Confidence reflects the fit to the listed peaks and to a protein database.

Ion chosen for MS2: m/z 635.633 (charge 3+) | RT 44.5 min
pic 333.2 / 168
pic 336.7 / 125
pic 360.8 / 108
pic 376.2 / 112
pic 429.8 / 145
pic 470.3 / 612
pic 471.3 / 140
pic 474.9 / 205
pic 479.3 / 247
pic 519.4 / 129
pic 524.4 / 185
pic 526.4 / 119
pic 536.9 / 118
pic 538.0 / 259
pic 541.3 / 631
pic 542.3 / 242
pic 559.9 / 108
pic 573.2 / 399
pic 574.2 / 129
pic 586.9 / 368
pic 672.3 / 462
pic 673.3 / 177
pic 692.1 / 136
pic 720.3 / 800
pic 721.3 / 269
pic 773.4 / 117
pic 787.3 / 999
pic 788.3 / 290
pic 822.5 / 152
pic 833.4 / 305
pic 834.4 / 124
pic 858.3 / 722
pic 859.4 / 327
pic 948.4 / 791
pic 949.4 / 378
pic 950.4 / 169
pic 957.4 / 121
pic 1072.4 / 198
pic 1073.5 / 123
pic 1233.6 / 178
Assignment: RGQC[Carbamidomethyl]AFIDVADMAHASR, 99%
Modifications: carbamidomethylation on C4; Calculated mass: 1903.8781 Da; Intensity explained: 89%; Cleavages seen: 11 of 16; From protein: Splicing factor TSR1 (TCDM_01758, V5B896); Residues: 167-183; Observed mass: 1903.877 Da; Order taken from the database: R1-A5, S16-R17
Labelled peaks:
mz,ion
787.3,y7
720.3,b6
948.4,b8
858.3,y8
541.3,y5
470.3,y4
672.3,y6
573.2,b5
949.4,b8 iso1
859.4,y8 iso1
833.4,b7
788.3,y7 iso1
721.3,b6 iso1
479.3,y9^2
542.3,y5 iso1
474.9,b8^2
1072.4,y10
524.4,b9^2
1233.6,b11
673.3,y6 iso1
333.2,y3
822.5,b15^2
429.8,y8^2
471.3,y4 iso1
574.2,b5 iso1
336.7,y6^2
834.4,b7 iso1
1073.5,y10 iso1
957.4,y9
536.9,y10^2
773.4,y14-18^2
559.9,b10^2
360.8,b6^2

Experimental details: Taxon: Trypanosoma cruzi Dm28c. Sample details: strain: Dm28c; treatment: pull-down bait TcSub2. For digestion, trypsin was used. The instrument was LTQ Orbitrap XL ETD. Fragments were measured at unit resolution, so match them within 0.5 m/z.